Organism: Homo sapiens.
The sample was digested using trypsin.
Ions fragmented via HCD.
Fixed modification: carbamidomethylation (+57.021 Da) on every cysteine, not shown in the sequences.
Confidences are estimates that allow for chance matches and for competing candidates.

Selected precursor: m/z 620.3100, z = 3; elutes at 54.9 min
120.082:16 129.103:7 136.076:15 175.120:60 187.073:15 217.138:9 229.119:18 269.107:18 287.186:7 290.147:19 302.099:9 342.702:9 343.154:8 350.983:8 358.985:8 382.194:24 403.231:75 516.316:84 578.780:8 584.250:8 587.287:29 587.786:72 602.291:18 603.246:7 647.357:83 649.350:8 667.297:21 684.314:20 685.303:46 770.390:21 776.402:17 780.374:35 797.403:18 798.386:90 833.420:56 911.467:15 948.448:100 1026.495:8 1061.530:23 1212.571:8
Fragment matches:
175.120 y1
290.147 y2
403.231 y3
516.316 y4
647.357 y5
776.402 y6
833.420 y7
948.448 y8
1061.530 y9
269.107 b2
382.194 b3
584.250 b5
685.303 b6
343.154 b6 2+
798.386 b7
911.467 b8
1026.495 b9
1212.571 b11
667.297 b6-H2O
780.374 b7-H2O
770.390 a7
187.073 int GE
229.119 int LD
302.099 int DGE
Possible sequences:
  MHLSN(+0.98)TLLDGEMIIDR [0.99]
PTMs: deamidation on N5
Chemical formula: C78H131N21O27S2
Intensity explained: 77%
Cleavages seen: 13 of 15
Organism: Homo sapiens
Residues the ladder does not order: M1-H2, S4-N5